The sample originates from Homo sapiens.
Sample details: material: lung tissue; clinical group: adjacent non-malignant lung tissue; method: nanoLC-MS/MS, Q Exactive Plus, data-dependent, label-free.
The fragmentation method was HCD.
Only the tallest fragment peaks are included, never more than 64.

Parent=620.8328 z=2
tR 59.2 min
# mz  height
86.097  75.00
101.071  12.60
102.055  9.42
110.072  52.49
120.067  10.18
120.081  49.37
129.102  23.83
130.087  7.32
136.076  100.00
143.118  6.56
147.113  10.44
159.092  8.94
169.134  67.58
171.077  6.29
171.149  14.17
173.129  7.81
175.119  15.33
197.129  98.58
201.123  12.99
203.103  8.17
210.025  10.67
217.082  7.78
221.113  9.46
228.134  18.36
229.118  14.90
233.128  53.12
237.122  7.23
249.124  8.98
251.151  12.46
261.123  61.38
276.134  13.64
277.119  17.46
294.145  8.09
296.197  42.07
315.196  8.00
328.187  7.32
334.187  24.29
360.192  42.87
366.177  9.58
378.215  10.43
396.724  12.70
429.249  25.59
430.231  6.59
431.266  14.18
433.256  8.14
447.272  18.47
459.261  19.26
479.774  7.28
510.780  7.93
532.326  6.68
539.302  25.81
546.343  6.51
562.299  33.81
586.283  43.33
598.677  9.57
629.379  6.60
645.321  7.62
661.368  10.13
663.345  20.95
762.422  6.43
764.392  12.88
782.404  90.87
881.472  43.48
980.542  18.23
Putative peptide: YPVVPVHLDTT
Confidence: 99%
Lower-ranked matches: none close
Calculated mass: 1239.6499 Da; Precursor error: +0.9 ppm; Bonds covered: 8 of 10; Species: Homo sapiens; Precursor neutral mass: 1239.651 Da; Order not fixed by the main ion series: P5-V6, L8-D9
Assigned peaks:
| m/z | ion |
|---|---|
| 86.097 | imm(L/I) |
| 102.055 | y1-H2O |
| 110.072 | imm(H) |
| 120.067 | y1 |
| 136.076 | imm(Y) |
| 169.134 | internal-PV-CO |
| 197.129 | internal-PV |
| 201.123 | internal-LD-CO |
| 203.103 | y2-H2O |
| 217.082 | internal-DT |
| 221.113 | y2 |
| 229.118 | internal-LD |
| 233.128 | a2 |
| 251.151 | internal-HL |
| 261.123 | b2 |
| 296.197 | internal-PVV |
| 334.187 | internal-PVH |
| 360.192 | b3 |
| 366.177 | internal-HLD |
| 396.724 | b7++ |
| 431.266 | a4 |
| 433.256 | internal-VPVH |
| 447.272 | internal-PVHL |
| 459.261 | b4 |
| 510.780 | b9++ |
| 539.302 | y10++ |
| 562.299 | internal-PVHLD |
| 586.283 | y5 |
| 629.379 | internal-PVVPVH |
| 663.345 | internal-PVHLDT |
| 764.392 | y7-H2O |
| 782.404 | y7 |
| 881.472 | y8 |
| 980.542 | y9 |